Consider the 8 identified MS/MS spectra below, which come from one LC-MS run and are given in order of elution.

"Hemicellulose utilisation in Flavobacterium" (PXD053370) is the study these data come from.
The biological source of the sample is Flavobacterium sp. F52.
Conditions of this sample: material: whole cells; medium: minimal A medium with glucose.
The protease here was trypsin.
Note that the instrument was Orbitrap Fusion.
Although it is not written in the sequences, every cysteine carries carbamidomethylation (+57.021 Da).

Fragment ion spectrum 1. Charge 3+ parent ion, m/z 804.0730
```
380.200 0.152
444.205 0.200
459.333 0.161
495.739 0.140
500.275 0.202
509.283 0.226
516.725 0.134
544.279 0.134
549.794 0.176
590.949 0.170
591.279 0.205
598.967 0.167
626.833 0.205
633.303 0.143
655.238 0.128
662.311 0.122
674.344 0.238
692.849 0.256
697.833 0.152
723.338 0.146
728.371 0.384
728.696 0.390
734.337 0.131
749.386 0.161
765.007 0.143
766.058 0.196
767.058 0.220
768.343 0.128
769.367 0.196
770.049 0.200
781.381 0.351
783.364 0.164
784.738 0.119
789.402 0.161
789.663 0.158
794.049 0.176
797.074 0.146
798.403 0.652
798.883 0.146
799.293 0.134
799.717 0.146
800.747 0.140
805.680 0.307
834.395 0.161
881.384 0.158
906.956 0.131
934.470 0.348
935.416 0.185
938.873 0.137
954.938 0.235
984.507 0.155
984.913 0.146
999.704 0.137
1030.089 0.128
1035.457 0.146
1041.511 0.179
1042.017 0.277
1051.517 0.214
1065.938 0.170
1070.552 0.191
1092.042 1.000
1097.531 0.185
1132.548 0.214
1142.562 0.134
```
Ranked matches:
- NITDVGHIVDDVDEGEDKIAKK (90%)
Calculated monoisotopic mass: 2409.2023 Da; Matched intensity: 28%
Ions assigned:
```
380.200 0.152 [none]
444.205 0.200 [b4]
459.333 0.161 [y4]
495.739 0.140 [none]
500.275 0.202 [y9-H2O++]
509.283 0.226 [y9++]
516.725 0.134 [none]
544.279 0.134 [none]
549.794 0.176 [none]
590.949 0.170 [none]
591.279 0.205 [none]
598.967 0.167 [none]
626.833 0.205 [none]
633.303 0.143 [none]
655.238 0.128 [none]
662.311 0.122 [none]
674.344 0.238 [none]
692.849 0.256 [none]
697.833 0.152 [none]
723.338 0.146 [none]
728.371 0.384 [none]
728.696 0.390 [none]
734.337 0.131 [none]
749.386 0.161 [none]
765.007 0.143 [none]
766.058 0.196 [y21+++]
767.058 0.220 [none]
768.343 0.128 [none]
769.367 0.196 [none]
770.049 0.200 [none]
781.381 0.351 [none]
783.364 0.164 [none]
784.738 0.119 [none]
789.402 0.161 [none]
789.663 0.158 [none]
794.049 0.176 [none]
797.074 0.146 [none]
798.403 0.652 [prec-NH3+++]
798.883 0.146 [none]
799.293 0.134 [none]
799.717 0.146 [none]
800.747 0.140 [none]
805.680 0.307 [none]
834.395 0.161 [none]
881.384 0.158 [none]
906.956 0.131 [none]
934.470 0.348 [y17++]
935.416 0.185 [none]
938.873 0.137 [none]
954.938 0.235 [none]
984.507 0.155 [none]
984.913 0.146 [none]
999.704 0.137 [none]
1030.089 0.128 [none]
1035.457 0.146 [none]
1041.511 0.179 [y19++]
1042.017 0.277 [y19++ iso1]
1051.517 0.214 [none]
1065.938 0.170 [none]
1070.552 0.191 [none]
1092.042 1.000 [y20++]
1097.531 0.185 [none]
1132.548 0.214 [b21++]
1142.562 0.134 [none]
```

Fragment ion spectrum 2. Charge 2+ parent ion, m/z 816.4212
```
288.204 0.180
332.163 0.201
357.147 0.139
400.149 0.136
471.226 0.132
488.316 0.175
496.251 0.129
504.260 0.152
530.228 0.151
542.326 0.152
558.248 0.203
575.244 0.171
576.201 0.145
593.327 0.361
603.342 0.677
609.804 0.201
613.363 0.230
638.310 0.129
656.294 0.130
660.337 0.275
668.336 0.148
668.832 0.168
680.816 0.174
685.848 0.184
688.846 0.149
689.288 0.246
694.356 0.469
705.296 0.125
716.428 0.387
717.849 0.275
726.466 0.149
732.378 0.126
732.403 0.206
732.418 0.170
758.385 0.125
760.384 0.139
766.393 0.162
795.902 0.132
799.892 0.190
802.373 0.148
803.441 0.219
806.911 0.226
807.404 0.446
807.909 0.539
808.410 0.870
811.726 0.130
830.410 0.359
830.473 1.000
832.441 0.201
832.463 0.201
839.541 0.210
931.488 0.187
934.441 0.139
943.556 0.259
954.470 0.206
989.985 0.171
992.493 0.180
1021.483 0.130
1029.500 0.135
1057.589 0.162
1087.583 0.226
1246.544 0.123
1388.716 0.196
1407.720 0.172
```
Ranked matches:
- IMSDQNLNIDSIIR (99%)
Calculated monoisotopic mass: 1630.8349 Da; Matched intensity: 45%
Ions assigned:
```
288.204 0.180 [y2]
332.163 0.201 [b3]
357.147 0.139 [none]
400.149 0.136 [none]
471.226 0.132 [none]
488.316 0.175 [y4]
496.251 0.129 [none]
504.260 0.152 [none]
530.228 0.151 [none]
542.326 0.152 [none]
558.248 0.203 [none]
575.244 0.171 [b5]
576.201 0.145 [none]
593.327 0.361 [y10++]
603.342 0.677 [y5]
609.804 0.201 [none]
613.363 0.230 [none]
638.310 0.129 [none]
656.294 0.130 [none]
660.337 0.275 [none]
668.336 0.148 [none]
668.832 0.168 [none]
680.816 0.174 [none]
685.848 0.184 [y12-NH3++]
688.846 0.149 [none]
689.288 0.246 [b6]
694.356 0.469 [y12++]
705.296 0.125 [none]
716.428 0.387 [y6]
717.849 0.275 [none]
726.466 0.149 [none]
732.378 0.126 [none]
732.403 0.206 [none]
732.418 0.170 [none]
758.385 0.125 [none]
760.384 0.139 [none]
766.393 0.162 [none]
795.902 0.132 [none]
799.892 0.190 [none]
802.373 0.148 [b7]
803.441 0.219 [none]
806.911 0.226 [none]
807.404 0.446 [prec-H2O++]
807.909 0.539 [prec-NH3++]
808.410 0.870 [prec-NH3++ iso1]
811.726 0.130 [none]
830.410 0.359 [none]
830.473 1.000 [y7]
832.441 0.201 [none]
832.463 0.201 [none]
839.541 0.210 [none]
931.488 0.187 [none]
934.441 0.139 [none]
943.556 0.259 [y8]
954.470 0.206 [none]
989.985 0.171 [none]
992.493 0.180 [none]
1021.483 0.130 [none]
1029.500 0.135 [b9]
1057.589 0.162 [y9]
1087.583 0.226 [none]
1246.544 0.123 [none]
1388.716 0.196 [none]
1407.720 0.172 [none]
```

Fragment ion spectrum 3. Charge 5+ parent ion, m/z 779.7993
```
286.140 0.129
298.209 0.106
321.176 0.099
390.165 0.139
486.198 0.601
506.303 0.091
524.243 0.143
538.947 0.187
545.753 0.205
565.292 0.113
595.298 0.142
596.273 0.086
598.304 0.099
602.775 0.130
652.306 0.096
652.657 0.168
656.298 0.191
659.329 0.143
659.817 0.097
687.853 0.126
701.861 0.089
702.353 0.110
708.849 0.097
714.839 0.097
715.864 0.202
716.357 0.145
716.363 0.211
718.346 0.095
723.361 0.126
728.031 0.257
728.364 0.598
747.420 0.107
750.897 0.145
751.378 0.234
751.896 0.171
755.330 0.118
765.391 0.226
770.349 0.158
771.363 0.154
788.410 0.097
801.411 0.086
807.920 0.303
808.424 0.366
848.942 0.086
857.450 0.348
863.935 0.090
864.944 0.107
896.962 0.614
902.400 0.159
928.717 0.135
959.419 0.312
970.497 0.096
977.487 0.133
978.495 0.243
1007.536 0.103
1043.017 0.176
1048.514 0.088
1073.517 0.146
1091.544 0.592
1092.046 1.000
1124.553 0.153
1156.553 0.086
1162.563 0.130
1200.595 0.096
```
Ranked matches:
- LALLNPNVHYHEVNVPEYPLFHYQPYELALSSK (90%)
Calculated monoisotopic mass: 3893.9781 Da; Matched intensity: 48%
Ions assigned:
```
286.140 0.129 [none]
298.209 0.106 [b3]
321.176 0.099 [y3]
390.165 0.139 [int. PEY]
486.198 0.601 [none]
506.303 0.091 [none]
524.243 0.143 [none]
538.947 0.187 [b14+++]
545.753 0.205 [none]
565.292 0.113 [none]
595.298 0.142 [none]
596.273 0.086 [none]
598.304 0.099 [y15+++]
602.775 0.130 [none]
652.306 0.096 [none]
652.657 0.168 [y16+++]
656.298 0.191 [none]
659.329 0.143 [none]
659.817 0.097 [none]
687.853 0.126 [none]
701.861 0.089 [none]
702.353 0.110 [none]
708.849 0.097 [none]
714.839 0.097 [none]
715.864 0.202 [none]
716.357 0.145 [none]
716.363 0.211 [none]
718.346 0.095 [none]
723.361 0.126 [none]
728.031 0.257 [y18+++]
728.364 0.598 [y18+++ iso1]
747.420 0.107 [y7]
750.897 0.145 [b13++]
751.378 0.234 [none]
751.896 0.171 [none]
755.330 0.118 [none]
765.391 0.226 [none]
770.349 0.158 [none]
771.363 0.154 [none]
788.410 0.097 [none]
801.411 0.086 [none]
807.920 0.303 [b14++]
808.424 0.366 [b14++ iso1]
848.942 0.086 [b15-NH3++]
857.450 0.348 [b15++]
863.935 0.090 [none]
864.944 0.107 [none]
896.962 0.614 [y15++]
902.400 0.159 [none]
928.717 0.135 [none]
959.419 0.312 [none]
970.497 0.096 [b17++]
977.487 0.133 [none]
978.495 0.243 [y16++]
1007.536 0.103 [y9]
1043.017 0.176 [y17++]
1048.514 0.088 [none]
1073.517 0.146 [none]
1091.544 0.592 [y18++]
1092.046 1.000 [b19-NH3++]
1124.553 0.153 [none]
1156.553 0.086 [none]
1162.563 0.130 [none]
1200.595 0.096 [none]
```

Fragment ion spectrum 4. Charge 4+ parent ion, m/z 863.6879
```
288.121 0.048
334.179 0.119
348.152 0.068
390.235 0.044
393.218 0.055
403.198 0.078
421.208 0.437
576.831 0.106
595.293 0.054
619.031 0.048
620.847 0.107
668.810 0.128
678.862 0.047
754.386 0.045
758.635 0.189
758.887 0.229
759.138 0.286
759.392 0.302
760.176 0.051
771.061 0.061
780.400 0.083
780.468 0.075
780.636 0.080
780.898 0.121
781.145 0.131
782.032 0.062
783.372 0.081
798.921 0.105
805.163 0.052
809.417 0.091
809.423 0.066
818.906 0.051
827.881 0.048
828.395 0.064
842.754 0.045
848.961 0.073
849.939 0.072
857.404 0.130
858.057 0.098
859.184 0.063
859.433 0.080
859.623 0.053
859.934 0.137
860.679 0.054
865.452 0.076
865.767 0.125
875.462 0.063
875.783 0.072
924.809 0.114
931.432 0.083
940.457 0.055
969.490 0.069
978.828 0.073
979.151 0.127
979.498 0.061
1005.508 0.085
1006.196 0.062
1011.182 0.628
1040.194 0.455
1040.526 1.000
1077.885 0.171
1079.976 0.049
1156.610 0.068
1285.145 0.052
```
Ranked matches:
- GYLSPYFVTNPEKMEVELDSPYILLYDKK (90%)
Calculated monoisotopic mass: 3450.7309 Da; Matched intensity: 46%
Ions assigned:
```
288.121 0.048 [none]
334.179 0.119 [b3]
348.152 0.068 [none]
390.235 0.044 [y3]
393.218 0.055 [none]
403.198 0.078 [b4-H2O]
421.208 0.437 [b4]
576.831 0.106 [y9++]
595.293 0.054 [none]
619.031 0.048 [none]
620.847 0.107 [none]
668.810 0.128 [none]
678.862 0.047 [none]
754.386 0.045 [none]
758.635 0.189 [none]
758.887 0.229 [none]
759.138 0.286 [none]
759.392 0.302 [none]
760.176 0.051 [none]
771.061 0.061 [none]
780.400 0.083 [y26++++]
780.468 0.075 [none]
780.636 0.080 [none]
780.898 0.121 [none]
781.145 0.131 [none]
782.032 0.062 [none]
783.372 0.081 [none]
798.921 0.105 [y13++]
805.163 0.052 [none]
809.417 0.091 [none]
809.423 0.066 [none]
818.906 0.051 [none]
827.881 0.048 [none]
828.395 0.064 [b7]
842.754 0.045 [none]
848.961 0.073 [none]
849.939 0.072 [none]
857.404 0.130 [none]
858.057 0.098 [none]
859.184 0.063 [prec-H2O++++]
859.433 0.080 [prec-NH3++++]
859.623 0.053 [none]
859.934 0.137 [none]
860.679 0.054 [none]
865.452 0.076 [none]
865.767 0.125 [none]
875.462 0.063 [y22+++]
875.783 0.072 [none]
924.809 0.114 [none]
931.432 0.083 [none]
940.457 0.055 [none]
969.490 0.069 [y16-H2O++]
978.828 0.073 [y24+++]
979.151 0.127 [none]
979.498 0.061 [none]
1005.508 0.085 [none]
1006.196 0.062 [none]
1011.182 0.628 [y25+++]
1040.194 0.455 [y26+++]
1040.526 1.000 [b18-H2O++]
1077.885 0.171 [y27+++]
1079.976 0.049 [none]
1156.610 0.068 [none]
1285.145 0.052 [none]
```

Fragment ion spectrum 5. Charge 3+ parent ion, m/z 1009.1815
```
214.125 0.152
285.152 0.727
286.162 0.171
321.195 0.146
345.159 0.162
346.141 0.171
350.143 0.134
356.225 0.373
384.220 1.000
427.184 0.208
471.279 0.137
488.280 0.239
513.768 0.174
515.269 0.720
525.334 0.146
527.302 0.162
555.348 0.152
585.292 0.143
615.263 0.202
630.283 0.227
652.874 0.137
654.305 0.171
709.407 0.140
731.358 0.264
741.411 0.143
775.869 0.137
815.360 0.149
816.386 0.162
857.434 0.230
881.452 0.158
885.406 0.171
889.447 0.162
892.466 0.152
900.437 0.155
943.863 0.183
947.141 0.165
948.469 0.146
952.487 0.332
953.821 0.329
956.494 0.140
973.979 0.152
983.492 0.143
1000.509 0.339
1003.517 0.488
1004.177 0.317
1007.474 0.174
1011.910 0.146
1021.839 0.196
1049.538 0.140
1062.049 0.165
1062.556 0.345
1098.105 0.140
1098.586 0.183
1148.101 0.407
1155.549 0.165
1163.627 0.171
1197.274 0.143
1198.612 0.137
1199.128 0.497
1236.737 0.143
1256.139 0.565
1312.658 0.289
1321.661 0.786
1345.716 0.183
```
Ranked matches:
- GLNVMDTTAFTLSQENKLPIVVFDMNK (90%)
Calculated monoisotopic mass: 3024.5300 Da; Matched intensity: 48%
Ions assigned:
```
214.125 0.152 [none]
285.152 0.727 [b3]
286.162 0.171 [none]
321.195 0.146 [none]
345.159 0.162 [int. NVM]
346.141 0.171 [int. VMD]
350.143 0.134 [none]
356.225 0.373 [a4]
384.220 1.000 [b4]
427.184 0.208 [none]
471.279 0.137 [none]
488.280 0.239 [none]
513.768 0.174 [none]
515.269 0.720 [b5]
525.334 0.146 [none]
527.302 0.162 [none]
555.348 0.152 [none]
585.292 0.143 [none]
615.263 0.202 [none]
630.283 0.227 [b6]
652.874 0.137 [none]
654.305 0.171 [none]
709.407 0.140 [y12++]
731.358 0.264 [none]
741.411 0.143 [none]
775.869 0.137 [none]
815.360 0.149 [b8-NH3]
816.386 0.162 [none]
857.434 0.230 [none]
881.452 0.158 [y15++]
885.406 0.171 [b9-H2O]
889.447 0.162 [none]
892.466 0.152 [none]
900.437 0.155 [none]
943.863 0.183 [none]
947.141 0.165 [none]
948.469 0.146 [y8-NH3]
952.487 0.332 [none]
953.821 0.329 [none]
956.494 0.140 [none]
973.979 0.152 [b18-NH3++]
983.492 0.143 [none]
1000.509 0.339 [none]
1003.517 0.488 [prec-NH3+++]
1004.177 0.317 [none]
1007.474 0.174 [none]
1011.910 0.146 [none]
1021.839 0.196 [none]
1049.538 0.140 [none]
1062.049 0.165 [y18++]
1062.556 0.345 [y9]
1098.105 0.140 [none]
1098.586 0.183 [none]
1148.101 0.407 [y20++]
1155.549 0.165 [none]
1163.627 0.171 [none]
1197.274 0.143 [none]
1198.612 0.137 [y21++]
1199.128 0.497 [none]
1236.737 0.143 [none]
1256.139 0.565 [y22++]
1312.658 0.289 [y23-H2O++]
1321.661 0.786 [y23++]
1345.716 0.183 [none]
```

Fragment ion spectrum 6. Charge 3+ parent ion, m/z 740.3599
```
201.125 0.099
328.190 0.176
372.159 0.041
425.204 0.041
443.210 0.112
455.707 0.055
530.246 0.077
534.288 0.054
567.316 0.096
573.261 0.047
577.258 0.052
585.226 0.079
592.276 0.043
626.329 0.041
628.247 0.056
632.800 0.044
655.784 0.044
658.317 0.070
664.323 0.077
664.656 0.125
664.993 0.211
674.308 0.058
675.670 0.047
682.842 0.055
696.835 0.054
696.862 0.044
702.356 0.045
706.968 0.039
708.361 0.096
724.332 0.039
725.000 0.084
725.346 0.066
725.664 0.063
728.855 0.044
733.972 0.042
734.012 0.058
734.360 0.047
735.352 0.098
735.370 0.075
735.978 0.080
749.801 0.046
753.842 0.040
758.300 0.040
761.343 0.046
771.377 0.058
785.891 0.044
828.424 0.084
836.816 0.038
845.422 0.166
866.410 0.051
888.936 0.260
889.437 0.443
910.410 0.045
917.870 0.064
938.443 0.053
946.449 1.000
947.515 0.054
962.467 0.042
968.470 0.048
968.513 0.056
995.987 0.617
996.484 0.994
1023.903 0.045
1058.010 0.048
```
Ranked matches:
- DLVDSPFSHFFVNFSYGLK (90%)
Calculated monoisotopic mass: 2218.0735 Da; Matched intensity: 65%
Ions assigned:
```
201.125 0.099 [a2]
328.190 0.176 [b3]
372.159 0.041 [none]
425.204 0.041 [b4-H2O]
443.210 0.112 [b4]
455.707 0.055 [none]
530.246 0.077 [b5]
534.288 0.054 [none]
567.316 0.096 [y5]
573.261 0.047 [b10++]
577.258 0.052 [none]
585.226 0.079 [none]
592.276 0.043 [none]
626.329 0.041 [none]
628.247 0.056 [none]
632.800 0.044 [none]
655.784 0.044 [none]
658.317 0.070 [none]
664.323 0.077 [y17+++]
664.656 0.125 [y17+++ iso1]
664.993 0.211 [y17+++ iso2]
674.308 0.058 [none]
675.670 0.047 [none]
682.842 0.055 [none]
696.835 0.054 [none]
696.862 0.044 [none]
702.356 0.045 [none]
706.968 0.039 [none]
708.361 0.096 [none]
724.332 0.039 [none]
725.000 0.084 [none]
725.346 0.066 [none]
725.664 0.063 [none]
728.855 0.044 [none]
733.972 0.042 [none]
734.012 0.058 [none]
734.360 0.047 [prec-H2O+++]
735.352 0.098 [none]
735.370 0.075 [none]
735.978 0.080 [none]
749.801 0.046 [none]
753.842 0.040 [none]
758.300 0.040 [none]
761.343 0.046 [none]
771.377 0.058 [none]
785.891 0.044 [none]
828.424 0.084 [y7]
836.816 0.038 [none]
845.422 0.166 [y14++]
866.410 0.051 [none]
888.936 0.260 [y15++]
889.437 0.443 [y15++ iso1]
910.410 0.045 [none]
917.870 0.064 [none]
938.443 0.053 [none]
946.449 1.000 [y16++]
947.515 0.054 [none]
962.467 0.042 [none]
968.470 0.048 [none]
968.513 0.056 [none]
995.987 0.617 [y17++]
996.484 0.994 [y17++ iso1]
1023.903 0.045 [none]
1058.010 0.048 [none]
```

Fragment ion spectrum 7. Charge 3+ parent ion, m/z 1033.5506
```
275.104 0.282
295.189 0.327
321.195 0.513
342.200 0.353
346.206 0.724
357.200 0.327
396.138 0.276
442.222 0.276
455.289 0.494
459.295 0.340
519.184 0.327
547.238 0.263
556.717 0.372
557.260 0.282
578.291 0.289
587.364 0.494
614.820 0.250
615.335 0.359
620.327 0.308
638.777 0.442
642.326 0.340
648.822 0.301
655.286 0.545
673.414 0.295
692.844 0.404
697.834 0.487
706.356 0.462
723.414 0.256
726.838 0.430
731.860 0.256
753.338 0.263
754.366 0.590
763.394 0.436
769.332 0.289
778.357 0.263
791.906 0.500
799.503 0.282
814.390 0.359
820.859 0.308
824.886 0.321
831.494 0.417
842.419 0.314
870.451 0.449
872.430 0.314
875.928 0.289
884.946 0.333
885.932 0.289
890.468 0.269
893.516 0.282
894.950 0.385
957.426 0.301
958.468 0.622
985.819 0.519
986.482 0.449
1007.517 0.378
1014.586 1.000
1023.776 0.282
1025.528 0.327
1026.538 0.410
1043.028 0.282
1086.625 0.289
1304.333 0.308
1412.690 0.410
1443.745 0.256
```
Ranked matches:
- DIILANHTYNAGQIGWFVAGSALNLIAAGK (90%)
Calculated monoisotopic mass: 3097.6349 Da; Matched intensity: 26%
Ions assigned:
```
275.104 0.282 [none]
295.189 0.327 [none]
321.195 0.513 [none]
342.200 0.353 [b3]
346.206 0.724 [y4]
357.200 0.327 [none]
396.138 0.276 [none]
442.222 0.276 [none]
455.289 0.494 [b4]
459.295 0.340 [y5]
519.184 0.327 [none]
547.238 0.263 [none]
556.717 0.372 [none]
557.260 0.282 [none]
578.291 0.289 [b10++]
587.364 0.494 [none]
614.820 0.250 [none]
615.335 0.359 [none]
620.327 0.308 [none]
638.777 0.442 [none]
642.326 0.340 [b12++]
648.822 0.301 [none]
655.286 0.545 [none]
673.414 0.295 [none]
692.844 0.404 [none]
697.834 0.487 [b13-NH3++]
706.356 0.462 [b13++]
723.414 0.256 [none]
726.838 0.430 [none]
731.860 0.256 [none]
753.338 0.263 [none]
754.366 0.590 [b14-NH3++]
763.394 0.436 [none]
769.332 0.289 [none]
778.357 0.263 [none]
791.906 0.500 [none]
799.503 0.282 [y8]
814.390 0.359 [none]
820.859 0.308 [none]
824.886 0.321 [none]
831.494 0.417 [none]
842.419 0.314 [none]
870.451 0.449 [none]
872.430 0.314 [none]
875.928 0.289 [b16-NH3++]
884.946 0.333 [none]
885.932 0.289 [none]
890.468 0.269 [none]
893.516 0.282 [none]
894.950 0.385 [none]
957.426 0.301 [none]
958.468 0.622 [none]
985.819 0.519 [none]
986.482 0.449 [none]
1007.517 0.378 [b18++]
1014.586 1.000 [y11]
1023.776 0.282 [none]
1025.528 0.327 [none]
1026.538 0.410 [none]
1043.028 0.282 [b19++]
1086.625 0.289 [none]
1304.333 0.308 [none]
1412.690 0.410 [none]
1443.745 0.256 [none]
```

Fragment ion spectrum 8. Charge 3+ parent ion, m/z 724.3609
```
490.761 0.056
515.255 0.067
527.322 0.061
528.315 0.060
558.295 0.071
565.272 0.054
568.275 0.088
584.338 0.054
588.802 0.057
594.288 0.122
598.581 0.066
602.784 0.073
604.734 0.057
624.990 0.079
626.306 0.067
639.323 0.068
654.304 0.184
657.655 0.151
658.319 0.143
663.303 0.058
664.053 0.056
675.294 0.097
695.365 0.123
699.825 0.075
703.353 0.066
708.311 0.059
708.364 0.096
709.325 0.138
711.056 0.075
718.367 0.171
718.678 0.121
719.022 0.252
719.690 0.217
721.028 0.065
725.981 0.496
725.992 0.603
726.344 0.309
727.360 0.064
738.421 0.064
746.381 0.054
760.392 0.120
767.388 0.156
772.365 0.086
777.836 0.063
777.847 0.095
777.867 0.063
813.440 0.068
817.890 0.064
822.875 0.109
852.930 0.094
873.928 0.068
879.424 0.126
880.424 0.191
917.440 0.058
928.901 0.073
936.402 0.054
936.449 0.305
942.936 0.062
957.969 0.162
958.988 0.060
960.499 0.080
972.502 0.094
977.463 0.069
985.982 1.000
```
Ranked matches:
- TVVNLTQHSYFNLSGDFTK (90%)
Calculated monoisotopic mass: 2170.0695 Da; Matched intensity: 36%
Ions assigned:
```
490.761 0.056 [b9++]
515.255 0.067 [none]
527.322 0.061 [b5]
528.315 0.060 [none]
558.295 0.071 [none]
565.272 0.054 [none]
568.275 0.088 [none]
584.338 0.054 [none]
588.802 0.057 [none]
594.288 0.122 [none]
598.581 0.066 [none]
602.784 0.073 [none]
604.734 0.057 [none]
624.990 0.079 [none]
626.306 0.067 [none]
639.323 0.068 [none]
654.304 0.184 [y6]
657.655 0.151 [y17+++]
658.319 0.143 [none]
663.303 0.058 [none]
664.053 0.056 [none]
675.294 0.097 [none]
695.365 0.123 [none]
699.825 0.075 [y12-NH3++]
703.353 0.066 [none]
708.311 0.059 [none]
708.364 0.096 [none]
709.325 0.138 [none]
711.056 0.075 [none]
718.367 0.171 [prec-H2O+++]
718.678 0.121 [prec-NH3+++]
719.022 0.252 [none]
719.690 0.217 [none]
721.028 0.065 [none]
725.981 0.496 [none]
725.992 0.603 [none]
726.344 0.309 [none]
727.360 0.064 [none]
738.421 0.064 [b7-H2O]
746.381 0.054 [none]
760.392 0.120 [none]
767.388 0.156 [y7]
772.365 0.086 [y13++]
777.836 0.063 [none]
777.847 0.095 [none]
777.867 0.063 [none]
813.440 0.068 [none]
817.890 0.064 [none]
822.875 0.109 [y14++]
852.930 0.094 [none]
873.928 0.068 [none]
879.424 0.126 [y15++]
880.424 0.191 [b16-NH3++]
917.440 0.058 [none]
928.901 0.073 [none]
936.402 0.054 [none]
936.449 0.305 [y16++]
942.936 0.062 [none]
957.969 0.162 [none]
958.988 0.060 [none]
960.499 0.080 [none]
972.502 0.094 [none]
977.463 0.069 [y17-NH3++]
985.982 1.000 [y17++]
```